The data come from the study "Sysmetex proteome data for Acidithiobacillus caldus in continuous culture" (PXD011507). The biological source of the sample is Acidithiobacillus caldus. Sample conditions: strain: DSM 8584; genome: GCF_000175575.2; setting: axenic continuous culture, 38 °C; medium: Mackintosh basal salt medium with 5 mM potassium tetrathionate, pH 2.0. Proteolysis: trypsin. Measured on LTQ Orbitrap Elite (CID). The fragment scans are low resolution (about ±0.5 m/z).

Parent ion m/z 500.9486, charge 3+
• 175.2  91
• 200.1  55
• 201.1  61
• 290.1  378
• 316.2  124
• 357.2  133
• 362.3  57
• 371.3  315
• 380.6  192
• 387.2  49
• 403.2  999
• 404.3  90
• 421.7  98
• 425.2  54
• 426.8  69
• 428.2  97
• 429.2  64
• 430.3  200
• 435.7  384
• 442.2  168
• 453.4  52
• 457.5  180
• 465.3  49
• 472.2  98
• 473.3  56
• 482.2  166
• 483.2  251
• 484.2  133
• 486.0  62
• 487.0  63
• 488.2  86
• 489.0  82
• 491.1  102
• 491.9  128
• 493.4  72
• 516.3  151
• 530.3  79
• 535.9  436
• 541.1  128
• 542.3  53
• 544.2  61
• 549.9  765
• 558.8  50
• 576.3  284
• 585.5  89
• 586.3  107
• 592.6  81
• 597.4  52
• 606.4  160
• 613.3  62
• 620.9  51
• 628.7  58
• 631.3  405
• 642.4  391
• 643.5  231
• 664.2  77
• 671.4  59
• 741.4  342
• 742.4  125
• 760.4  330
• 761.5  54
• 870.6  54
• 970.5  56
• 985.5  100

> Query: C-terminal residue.
The residue is arginine (R).

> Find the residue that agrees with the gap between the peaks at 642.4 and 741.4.
The distance between the peaks is 99.0, which fits the residue mass of valine (V), 99.1.

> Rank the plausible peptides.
{"AKLESLVEDLIDR": "99%"}

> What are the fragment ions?
- y1, 175.2
- b2, 200.1
- y2, 290.1
- y5++, 316.2
- b7-H2O++, 362.3
- b7++, 371.3
- y6++, 380.6
- y3, 403.2
- y3 isotope, 404.3
- b4-NH3, 425.2
- b8-H2O++, 426.8
- y7++, 430.3
- b8++, 435.7
- b4, 442.2
- y8++, 487.0
- b9++, 493.4
- y4, 516.3
- y9++, 530.3
- b10++, 549.9
- b11-H2O++, 597.4
- b11++, 606.4
- y5-H2O, 613.3
- y5, 631.3
- b6, 642.4
- b7, 741.4
- b7 isotope, 742.4
- y6, 760.4
- y6 isotope, 761.5
- b8, 870.6
- b9, 985.5

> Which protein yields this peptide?
Chaperone protein DnaK (dnaK, A0A1E7YMD0), residues 303 to 315.

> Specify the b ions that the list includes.
b2, b4, b6, b7, b8, b9, b10 and b11.